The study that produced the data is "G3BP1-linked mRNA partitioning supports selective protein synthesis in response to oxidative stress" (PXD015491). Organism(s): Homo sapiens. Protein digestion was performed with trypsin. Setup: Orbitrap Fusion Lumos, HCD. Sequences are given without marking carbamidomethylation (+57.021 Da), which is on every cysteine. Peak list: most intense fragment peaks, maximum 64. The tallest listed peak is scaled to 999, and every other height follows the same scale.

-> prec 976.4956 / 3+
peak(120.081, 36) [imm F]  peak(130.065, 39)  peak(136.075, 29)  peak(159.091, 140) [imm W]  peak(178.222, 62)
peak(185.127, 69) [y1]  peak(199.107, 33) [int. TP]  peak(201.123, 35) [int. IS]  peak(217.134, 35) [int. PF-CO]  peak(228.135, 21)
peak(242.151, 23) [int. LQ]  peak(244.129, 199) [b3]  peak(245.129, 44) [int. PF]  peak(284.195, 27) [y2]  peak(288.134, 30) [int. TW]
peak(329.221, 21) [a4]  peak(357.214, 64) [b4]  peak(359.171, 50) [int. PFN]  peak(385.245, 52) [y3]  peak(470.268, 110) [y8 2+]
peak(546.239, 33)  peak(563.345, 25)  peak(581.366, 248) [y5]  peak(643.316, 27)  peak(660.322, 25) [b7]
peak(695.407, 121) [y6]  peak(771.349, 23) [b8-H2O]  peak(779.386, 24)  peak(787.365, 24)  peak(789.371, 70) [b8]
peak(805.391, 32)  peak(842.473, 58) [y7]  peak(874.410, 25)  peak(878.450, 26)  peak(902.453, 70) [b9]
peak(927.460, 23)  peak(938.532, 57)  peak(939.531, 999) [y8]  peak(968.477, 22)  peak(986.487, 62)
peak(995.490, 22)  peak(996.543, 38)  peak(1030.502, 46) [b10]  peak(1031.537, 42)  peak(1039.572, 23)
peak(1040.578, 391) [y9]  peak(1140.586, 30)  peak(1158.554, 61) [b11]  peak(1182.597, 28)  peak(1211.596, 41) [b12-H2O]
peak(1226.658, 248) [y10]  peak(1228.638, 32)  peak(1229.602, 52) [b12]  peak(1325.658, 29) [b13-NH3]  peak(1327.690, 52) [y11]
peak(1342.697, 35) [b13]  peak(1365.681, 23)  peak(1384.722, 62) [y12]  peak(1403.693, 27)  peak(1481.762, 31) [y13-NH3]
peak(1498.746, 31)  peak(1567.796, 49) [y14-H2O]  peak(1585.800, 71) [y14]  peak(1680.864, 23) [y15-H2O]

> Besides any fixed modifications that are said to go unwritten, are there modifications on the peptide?
Yes. What should be reported: a heavy SILAC label on R27.

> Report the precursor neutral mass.
A neutral mass of 2926.465 Da follows from (m/z − 1.00728) × 3.

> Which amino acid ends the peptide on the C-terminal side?
R = arginine.

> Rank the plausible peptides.
1. SGVISDTELQQALSNGTWTPFNPVTVR(+10) (prob. 99%)

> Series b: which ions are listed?
b3, b4, b7, b8, b9, b10, b11, b12 and b13.

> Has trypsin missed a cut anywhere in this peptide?
Zero missed sites.